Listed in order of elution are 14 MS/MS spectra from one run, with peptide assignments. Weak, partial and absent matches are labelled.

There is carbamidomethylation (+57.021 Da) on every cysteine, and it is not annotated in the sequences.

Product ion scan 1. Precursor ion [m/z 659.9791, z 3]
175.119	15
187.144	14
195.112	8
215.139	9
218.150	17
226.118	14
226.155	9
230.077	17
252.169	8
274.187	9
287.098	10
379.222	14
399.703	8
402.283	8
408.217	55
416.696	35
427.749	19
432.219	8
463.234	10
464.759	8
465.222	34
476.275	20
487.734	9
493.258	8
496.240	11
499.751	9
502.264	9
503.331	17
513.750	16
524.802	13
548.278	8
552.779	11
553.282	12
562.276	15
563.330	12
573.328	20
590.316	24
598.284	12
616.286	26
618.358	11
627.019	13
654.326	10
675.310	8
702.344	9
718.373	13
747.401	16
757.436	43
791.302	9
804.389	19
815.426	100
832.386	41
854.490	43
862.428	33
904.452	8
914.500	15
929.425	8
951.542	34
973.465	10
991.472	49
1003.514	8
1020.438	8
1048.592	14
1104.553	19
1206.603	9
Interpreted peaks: none
Call: unknown

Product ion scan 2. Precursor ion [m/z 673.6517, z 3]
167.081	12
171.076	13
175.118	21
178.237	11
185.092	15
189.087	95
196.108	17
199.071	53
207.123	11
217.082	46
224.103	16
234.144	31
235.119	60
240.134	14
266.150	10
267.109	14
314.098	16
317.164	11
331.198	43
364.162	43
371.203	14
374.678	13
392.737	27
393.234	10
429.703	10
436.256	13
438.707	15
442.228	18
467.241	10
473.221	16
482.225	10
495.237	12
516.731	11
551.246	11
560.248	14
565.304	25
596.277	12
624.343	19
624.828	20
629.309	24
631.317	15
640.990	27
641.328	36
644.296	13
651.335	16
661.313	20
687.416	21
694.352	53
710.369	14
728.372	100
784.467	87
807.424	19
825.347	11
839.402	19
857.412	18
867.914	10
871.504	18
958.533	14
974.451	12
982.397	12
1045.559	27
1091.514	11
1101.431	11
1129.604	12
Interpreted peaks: 175.118 is y1 | 687.416 is y7 | 784.467 is y8 | 392.737 is y8++ | 871.504 is y9 | 436.256 is y9++ | 958.533 is y10 | 1045.559 is y11 | 167.081 is b2-H3PO4 | 224.103 is b3-H3PO4 | 661.313 is b7-H3PO4 | 374.678 is b8-H3PO4++ | 438.707 is b9-H3PO4++ | 482.225 is b10-H3PO4++ | 640.990 is parent-H3PO4+++ | 641.328 is parent-H3PO4+++ M+1
Call: S[+79.9663]PGRGSHSQSSSPGALTLGR
Confidence: likely, 65%
Runners-up: SPGRGS[+79.9663]HSQSSSPGALTLGR [long shot, 20%]; SPGRGSHS[+79.9663]QSSSPGALTLGR [long shot, 15%]

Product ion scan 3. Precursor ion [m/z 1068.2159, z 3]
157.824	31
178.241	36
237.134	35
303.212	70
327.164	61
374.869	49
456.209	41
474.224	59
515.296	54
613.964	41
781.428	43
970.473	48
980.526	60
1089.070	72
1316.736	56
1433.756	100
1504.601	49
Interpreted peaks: 303.212 is y2 | 515.296 is y4 | 1089.070 is y20++ | 474.224 is b4 | 980.526 is y9-H3PO4 | 1433.756 is y14-H3PO4 | 781.428 is y15-H3PO4++ | 327.164 is b3-H2O | 456.209 is b4-H2O
Call: ESKEPTQKPSPHPVKPLTAAPVEAS[+79.9663]PDRK at M+1
Confidence: very likely, 90%
Modifications: phosphorylation on S25
Formula: C137H226N39O47P

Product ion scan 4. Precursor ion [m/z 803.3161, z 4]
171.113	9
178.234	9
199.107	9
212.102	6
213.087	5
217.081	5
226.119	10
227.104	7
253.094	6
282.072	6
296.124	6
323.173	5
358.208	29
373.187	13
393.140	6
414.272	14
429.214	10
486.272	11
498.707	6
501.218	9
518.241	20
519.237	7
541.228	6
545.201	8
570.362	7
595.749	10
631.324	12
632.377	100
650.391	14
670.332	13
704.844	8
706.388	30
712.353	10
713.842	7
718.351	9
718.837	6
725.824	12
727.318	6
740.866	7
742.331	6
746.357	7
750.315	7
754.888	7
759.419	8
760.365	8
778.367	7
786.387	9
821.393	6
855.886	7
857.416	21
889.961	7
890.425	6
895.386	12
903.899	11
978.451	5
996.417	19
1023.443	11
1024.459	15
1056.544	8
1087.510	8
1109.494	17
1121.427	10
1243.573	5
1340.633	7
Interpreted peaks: 358.208 is y3 | 518.241 is y4 | 631.324 is y5 | 760.365 is y6 | 857.416 is y7 | 429.214 is y7++ | 199.107 is b2 | 996.417 is b10 | 498.707 is b10++ | 1109.494 is b11 | 727.318 is b14++ | 501.218 is y4-NH3 | 595.749 is y10-H3PO4++ | 296.124 is b3-H2O | 855.886 is b17-H3PO4++ | 171.113 is a2
Call: TPDGGHSSQEIKSETSS[+79.9663]NPS[+79.9663]S[+79.9663]PEICPNK
Confidence: long shot, 30%
Runners-up: TPDGGHSSQEIKSETS[+79.9663]SNPS[+79.9663]S[+79.9663]PEICPNK [long shot, 25%]; TPDGGHSSQEIKSET[+79.9663]SSNPS[+79.9663]S[+79.9663]PEICPNK [long shot, 15%]; TPDGGHSSQEIKS[+79.9663]ETSSNPS[+79.9663]S[+79.9663]PEICPNK [long shot, 10%]; another sequence or form [long shot, 20%]

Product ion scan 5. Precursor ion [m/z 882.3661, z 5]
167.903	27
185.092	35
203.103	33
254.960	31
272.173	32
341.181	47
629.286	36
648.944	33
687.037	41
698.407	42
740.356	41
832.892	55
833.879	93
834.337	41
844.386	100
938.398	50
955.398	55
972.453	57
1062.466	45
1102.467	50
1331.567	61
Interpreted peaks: 629.286 is y5 | 844.386 is y7 | 972.453 is y8 | 1331.567 is y11 | 955.398 is y8-NH3
Call: QSGLYDGQTHQTVTNCAQDRES[+79.9663]PDGSYTEEQSQESEHK at M+1
Confidence: long shot, 30%
Runners-up: QS[+79.9663]GLYDGQTHQTVTNCAQDRESPDGSYTEEQSQESEHK at M+1 [long shot, 5%]; another sequence or form [likely, 65%]

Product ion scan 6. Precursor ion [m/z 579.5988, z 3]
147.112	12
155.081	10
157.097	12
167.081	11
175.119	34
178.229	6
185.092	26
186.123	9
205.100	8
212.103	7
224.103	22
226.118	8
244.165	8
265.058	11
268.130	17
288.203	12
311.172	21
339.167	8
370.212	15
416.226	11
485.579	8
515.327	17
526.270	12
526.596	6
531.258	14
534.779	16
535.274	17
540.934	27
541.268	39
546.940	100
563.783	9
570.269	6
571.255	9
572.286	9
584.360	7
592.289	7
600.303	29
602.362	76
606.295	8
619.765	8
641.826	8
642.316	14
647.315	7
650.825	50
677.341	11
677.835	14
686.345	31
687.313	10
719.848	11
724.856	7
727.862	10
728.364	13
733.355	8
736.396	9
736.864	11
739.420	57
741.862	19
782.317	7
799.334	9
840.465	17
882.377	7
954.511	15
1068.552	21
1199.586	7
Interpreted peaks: 175.119 is y1 | 288.203 is y2 | 515.327 is y4 | 602.362 is y5 | 739.420 is y6 | 370.212 is y6++ | 840.465 is y7 | 954.511 is y8 | 1068.552 is y9 | 534.779 is y9++ | 1199.586 is y10 | 600.303 is y10++ | 650.825 is y11++ | 686.345 is y12++ | 736.864 is y13++ | 265.058 is b2 | 584.360 is y5-H2O | 526.270 is y9-NH3++ | 641.826 is y11-H2O++ | 642.316 is y11-NH3++ | 677.341 is y12-H2O++ | 677.835 is y12-NH3++ | 727.862 is y13-H2O++ | 728.364 is y13-NH3++ | 167.081 is b2-H3PO4 | 268.130 is b3-H3PO4 | 339.167 is b4-H3PO4 | 571.255 is b6-H3PO4 | 799.334 is b8-H3PO4 | 619.765 is b12-H3PO4++ | 546.940 is parent-H3PO4+++
Call: S[+79.9663]PTATMNNTHSNILR
Confidence: very likely, 95%
Modifications: phosphorylation on S1
Formula: C67H114N23O27PS
Mass error: +1.9 ppm

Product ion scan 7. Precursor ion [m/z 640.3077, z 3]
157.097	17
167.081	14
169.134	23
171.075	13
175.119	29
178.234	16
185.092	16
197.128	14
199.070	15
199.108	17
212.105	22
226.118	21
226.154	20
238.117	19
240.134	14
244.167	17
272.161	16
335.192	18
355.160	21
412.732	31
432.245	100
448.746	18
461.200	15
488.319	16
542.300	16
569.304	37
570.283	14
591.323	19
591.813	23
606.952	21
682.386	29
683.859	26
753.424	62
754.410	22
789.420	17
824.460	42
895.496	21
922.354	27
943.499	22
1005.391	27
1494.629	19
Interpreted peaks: 335.192 is y3 | 432.245 is y4 | 569.304 is y5 | 682.386 is y6 | 753.424 is y7 | 824.460 is y8 | 412.732 is y8++ | 895.496 is y9 | 197.128 is b2 | 922.354 is b9 | 1005.391 is b10-H2O | 169.134 is a2 | 157.097 is internal PS-CO | 167.081 is internal PS-H2O | 185.092 is internal PS | 199.108 is internal PT
Call: VPSTS[+79.9663]PTGDTAAALHPSTK at M+1
Confidence: likely, 65%
Runners-up: VPS[+79.9663]TSPTGDTAAALHPSTK at M+1 [long shot, 20%]; VPST[+79.9663]SPTGDTAAALHPSTK at M+1 [long shot, 10%]

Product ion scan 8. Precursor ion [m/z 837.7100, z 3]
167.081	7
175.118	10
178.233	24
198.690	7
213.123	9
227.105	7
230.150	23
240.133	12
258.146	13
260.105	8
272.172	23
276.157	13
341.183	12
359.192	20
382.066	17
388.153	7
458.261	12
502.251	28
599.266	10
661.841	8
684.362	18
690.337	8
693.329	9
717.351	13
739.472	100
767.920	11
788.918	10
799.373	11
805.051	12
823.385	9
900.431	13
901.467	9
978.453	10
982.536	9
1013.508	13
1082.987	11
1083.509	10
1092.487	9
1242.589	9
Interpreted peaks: 276.157 is y2 | 502.251 is y4 | 230.150 is b2 | 359.192 is b3 | 458.261 is b4 | 717.351 is b6 | 258.146 is y2-H2O | 684.362 is y6-H3PO4 | 799.373 is y7-H3PO4 | 1013.508 is y9-H3PO4 | 690.337 is y12-H3PO4++ | 213.123 is b2-NH3 | 341.183 is b3-H2O | 900.431 is b9-H2O
Call: TKEVCVSGGDHTQLTDLS[+79.9663]PEEK at M+1
Confidence: very likely, 90%
Modifications: phosphorylation on S18
Formula: C100H165N28O43PS

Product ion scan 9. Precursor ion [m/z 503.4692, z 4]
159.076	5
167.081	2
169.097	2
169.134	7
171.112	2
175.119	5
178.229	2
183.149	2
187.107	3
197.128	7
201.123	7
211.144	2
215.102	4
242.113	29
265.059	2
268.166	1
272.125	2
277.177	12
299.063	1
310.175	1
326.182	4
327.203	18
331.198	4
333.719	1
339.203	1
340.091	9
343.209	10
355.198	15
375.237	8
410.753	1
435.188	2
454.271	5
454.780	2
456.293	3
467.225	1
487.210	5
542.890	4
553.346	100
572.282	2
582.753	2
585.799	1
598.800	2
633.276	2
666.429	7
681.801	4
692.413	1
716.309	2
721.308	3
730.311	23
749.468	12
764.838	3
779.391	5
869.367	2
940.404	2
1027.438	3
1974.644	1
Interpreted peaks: 175.119 is y1 | 572.282 is y4 | 869.367 is y6 | 435.188 is y6++ | 940.404 is y7 | 1027.438 is y8 | 582.753 is y9++ | 633.276 is y10++ | 681.801 is y11++ | 542.890 is y13+++ | 215.102 is b2 | 272.125 is b3 | 716.309 is y12-H3PO4++ | 764.838 is y13-H3PO4++ | 187.107 is a2
Call: VN[+0.9840]GLPS[+79.9663]PTHSAHCSFYR
Confidence: very likely, 90%
Modifications: deamidation on N2 and phosphorylation on S6
Formula: C84H124N25O29PS
Mass error: +1.1 ppm

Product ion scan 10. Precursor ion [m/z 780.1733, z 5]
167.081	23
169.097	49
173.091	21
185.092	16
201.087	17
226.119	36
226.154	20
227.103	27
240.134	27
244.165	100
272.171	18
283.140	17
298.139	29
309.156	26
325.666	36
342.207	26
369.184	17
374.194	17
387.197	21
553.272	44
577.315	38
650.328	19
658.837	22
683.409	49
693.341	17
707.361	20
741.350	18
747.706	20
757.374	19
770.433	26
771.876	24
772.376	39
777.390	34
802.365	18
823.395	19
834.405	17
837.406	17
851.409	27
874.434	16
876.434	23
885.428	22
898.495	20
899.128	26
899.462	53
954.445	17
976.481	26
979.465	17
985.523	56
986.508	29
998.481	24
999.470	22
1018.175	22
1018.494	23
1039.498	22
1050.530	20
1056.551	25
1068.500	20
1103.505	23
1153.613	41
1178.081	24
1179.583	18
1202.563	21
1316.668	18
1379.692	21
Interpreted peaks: 244.165 is y2 | 683.409 is y7 | 342.207 is y7++ | 770.433 is y8 | 898.495 is y10 | 985.523 is y11 | 1056.551 is y12 | 1153.613 is y13 | 577.315 is y13++ | 1379.692 is y15 | 823.395 is y17++ | 387.197 is b4 | 1068.500 is b21++ | 226.154 is y2-H2O | 283.140 is b3-NH3 | 369.184 is b4-H2O | 553.272 is b6-H3PO4 | 650.328 is b7-H3PO4 | 325.666 is b7-H3PO4++ | 374.194 is b8-H3PO4++ | 1103.505 is b12-H3PO4 | 272.171 is a3 | 226.119 is internal PGA | 240.134 is internal PAA | 298.139 is internal EPA
Call: GNKSPS[+79.9663]PPPDGSPAATPEIRVNHEPEPASGASPGATIPK at M+2
Confidence: toss-up, 60%
Runners-up: GNKSPSPPPDGS[+79.9663]PAATPEIRVN[+0.9840]HEPEPASGASPGATIPK at M+1 [long shot, 20%]; GNKS[+79.9663]PSPPPDGSPAATPEIRVNHEPEPASGASPGATIPK at M+2 [long shot, 10%]; another sequence or form [long shot, 10%]

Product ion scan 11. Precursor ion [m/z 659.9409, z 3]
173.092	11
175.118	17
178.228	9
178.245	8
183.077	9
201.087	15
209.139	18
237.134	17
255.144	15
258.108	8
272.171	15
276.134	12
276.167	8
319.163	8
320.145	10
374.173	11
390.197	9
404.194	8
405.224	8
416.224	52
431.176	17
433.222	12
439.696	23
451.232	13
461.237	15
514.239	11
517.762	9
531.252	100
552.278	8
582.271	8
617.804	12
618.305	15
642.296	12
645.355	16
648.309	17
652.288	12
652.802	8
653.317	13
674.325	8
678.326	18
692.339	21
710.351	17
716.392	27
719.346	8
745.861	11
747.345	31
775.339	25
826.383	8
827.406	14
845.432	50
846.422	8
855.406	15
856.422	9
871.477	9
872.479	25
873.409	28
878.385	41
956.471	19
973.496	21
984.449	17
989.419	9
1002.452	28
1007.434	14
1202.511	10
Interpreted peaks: 175.118 is y1 | 272.171 is y2 | 416.224 is y4 | 531.252 is y5 | 678.326 is y6 | 201.087 is b2 | 451.232 is b4 | 552.278 is b5 | 653.317 is b6 | 710.351 is b7 | 873.409 is b8 | 1002.452 is b9 | 255.144 is y2-NH3 | 747.345 is y7-H3PO4 | 374.173 is y7-H3PO4++ | 878.385 is y8-H3PO4 | 439.696 is y8-H3PO4++ | 1007.434 is y9-H3PO4 | 183.077 is b2-H2O | 433.222 is b4-H2O | 692.339 is b7-H2O | 855.406 is b8-H2O | 984.449 is b9-H2O | 1202.511 is b11-H3PO4 | 173.092 is a2
Call: EALHTTGYEMS[+79.9663]FN[+0.9840]GSPR
Confidence: very likely, 90%
Modifications: phosphorylation on S11 and deamidation on N13
Formula: C81H121N22O32PS
Mass error: +1.7 ppm

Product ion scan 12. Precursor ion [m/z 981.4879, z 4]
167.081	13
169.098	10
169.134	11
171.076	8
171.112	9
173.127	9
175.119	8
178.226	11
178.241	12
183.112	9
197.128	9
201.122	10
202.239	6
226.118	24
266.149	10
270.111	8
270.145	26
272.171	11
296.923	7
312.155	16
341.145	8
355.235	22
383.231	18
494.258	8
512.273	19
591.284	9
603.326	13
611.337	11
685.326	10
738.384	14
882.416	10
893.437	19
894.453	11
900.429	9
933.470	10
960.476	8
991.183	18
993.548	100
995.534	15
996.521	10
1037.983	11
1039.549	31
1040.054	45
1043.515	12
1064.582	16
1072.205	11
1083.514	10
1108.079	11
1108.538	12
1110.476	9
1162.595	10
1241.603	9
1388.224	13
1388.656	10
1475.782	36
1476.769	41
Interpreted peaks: 175.119 is y1 | 272.171 is y2 | 993.548 is y9 | 1064.582 is y10 | 1475.782 is y14 | 738.384 is y14++ | 1039.549 is y20++ | 1108.079 is y21++ | 201.122 is b2 | 266.149 is y4-NH3++ | 1476.769 is y30-H2O++ | 183.112 is b2-H2O | 270.145 is b3-H3PO4 | 383.231 is b4-H3PO4 | 512.273 is b5-H3PO4 | 611.337 is b6-H3PO4 | 173.127 is a2 | 169.098 is internal AP | 169.134 is internal PV-CO | 171.112 is internal GI | 197.128 is internal PV | 226.118 is internal PGA | 341.145 is internal GGEP | 603.326 is internal PPSLAH | 1040.054 is y20++ M+1
Call: SLS[+79.9663]LEVGGEPVGTSGSGIHPPSLAHPGAWAPGPPPYLPR at M+1
Confidence: toss-up, 40%
Runners-up: SLSLEVGGEPVGTS[+79.9663]GSGIHPPSLAHPGAWAPGPPPYLPR at M+1 [long shot, 15%]; SLSLEVGGEPVGTSGS[+79.9663]GIHPPSLAHPGAWAPGPPPYLPR at M+1 [long shot, 15%]; SLSLEVGGEPVGT[+79.9663]SGSGIHPPSLAHPGAWAPGPPPYLPR at M+1 [long shot, 10%]; another sequence or form [long shot, 20%]

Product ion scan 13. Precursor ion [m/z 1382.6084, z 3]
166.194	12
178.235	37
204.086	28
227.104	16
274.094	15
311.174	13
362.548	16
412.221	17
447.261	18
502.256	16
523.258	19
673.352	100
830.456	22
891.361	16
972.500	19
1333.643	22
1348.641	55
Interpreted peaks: 447.261 is y4 | 673.352 is y6 | 972.500 is y9 | 523.258 is b5 | 412.221 is internal PEGK
Call: RPPGDVLETFNFLENADDS[+79.9663]DEEENDMIEGIPEGKDK at M+1
Confidence: long shot, 35%
Runners-up: RPPGDVLET[+79.9663]FNFLENADDSDEEENDMIEGIPEGKDK at M+1 [long shot, 20%]; another sequence or form [toss-up, 45%]

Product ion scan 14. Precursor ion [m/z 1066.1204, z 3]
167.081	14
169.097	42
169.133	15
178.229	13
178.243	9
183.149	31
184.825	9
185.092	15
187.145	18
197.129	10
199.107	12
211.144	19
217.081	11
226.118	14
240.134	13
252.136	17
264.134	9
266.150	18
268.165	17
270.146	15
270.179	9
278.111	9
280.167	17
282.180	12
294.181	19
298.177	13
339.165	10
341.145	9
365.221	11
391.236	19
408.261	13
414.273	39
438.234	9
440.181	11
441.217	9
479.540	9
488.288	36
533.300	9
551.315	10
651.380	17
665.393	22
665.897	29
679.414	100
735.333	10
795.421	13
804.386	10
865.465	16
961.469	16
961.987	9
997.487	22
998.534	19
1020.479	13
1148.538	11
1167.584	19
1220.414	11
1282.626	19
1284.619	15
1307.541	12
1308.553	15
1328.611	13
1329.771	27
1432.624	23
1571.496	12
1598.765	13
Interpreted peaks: none
Call: unidentified

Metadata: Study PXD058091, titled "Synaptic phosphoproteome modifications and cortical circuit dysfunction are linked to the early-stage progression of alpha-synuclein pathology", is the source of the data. Species of origin: Mus musculus. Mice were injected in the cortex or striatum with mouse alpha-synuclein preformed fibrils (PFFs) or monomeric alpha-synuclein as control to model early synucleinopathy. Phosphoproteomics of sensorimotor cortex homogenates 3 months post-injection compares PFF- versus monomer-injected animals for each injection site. Experimental condition: strain: C57; material: sensorimotor cortex homogenate; treatment: alpha-synuclein preformed fibrils; time: 3 months post-injection; extract: phosphopeptide enrichment (PolyMAC). Digestion enzyme: trypsin. Recorded with HCD fragmentation (instrument: Orbitrap Fusion Lumos).